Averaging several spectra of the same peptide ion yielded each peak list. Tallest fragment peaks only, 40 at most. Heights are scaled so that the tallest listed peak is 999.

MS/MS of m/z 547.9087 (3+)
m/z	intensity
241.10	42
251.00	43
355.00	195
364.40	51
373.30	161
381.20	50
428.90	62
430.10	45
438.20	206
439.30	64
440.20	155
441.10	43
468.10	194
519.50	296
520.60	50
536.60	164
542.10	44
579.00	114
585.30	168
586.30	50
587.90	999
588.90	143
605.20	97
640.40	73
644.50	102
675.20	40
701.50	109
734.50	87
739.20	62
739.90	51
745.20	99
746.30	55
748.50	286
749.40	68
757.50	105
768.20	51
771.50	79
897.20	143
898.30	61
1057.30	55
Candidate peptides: {"Q[Gln->pyro-Glu]ENIHYEC[Carbamidomethyl]FGPHK": 0.99}
Molecular formula: C73H100N20O22S | Intensity explained: 75% | Bond coverage: 10 of 12 | From protein: Flavohemoprotein (hmp, P24232) | Species: Escherichia coli | Order not shown by the fragments: Q1-E2, P11-H12
Annotated peaks: b(2) 241.10 | b(3) 355.00 | y(6)(2+) 373.30 | y(3) 381.20 | y(4) 438.20 | y(4) M+1 439.30 | b(7)-H2O(2+) or a(4) 440.20 | b(4) 468.10 | y(8)(2+) 519.50 | y(5) 585.30 | y(5) M+1 586.30 | y(9)(2+) 587.90 | b(5) 605.20 | y(10)(2+) 644.50 | y(11)(2+) 701.50 | b(12)-H2O(2+) 739.20 | y(6) 745.20 | y(6) M+1 746.30 | b(12)(2+) 748.50 | b(6) 768.20 | b(7) 897.20 | b(7) M+1 898.30 | b(8) 1057.30

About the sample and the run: organism=Escherichia coli. For these spectra the fragmentation method was CID. MS2 resolution: low (0.5 m/z tolerance).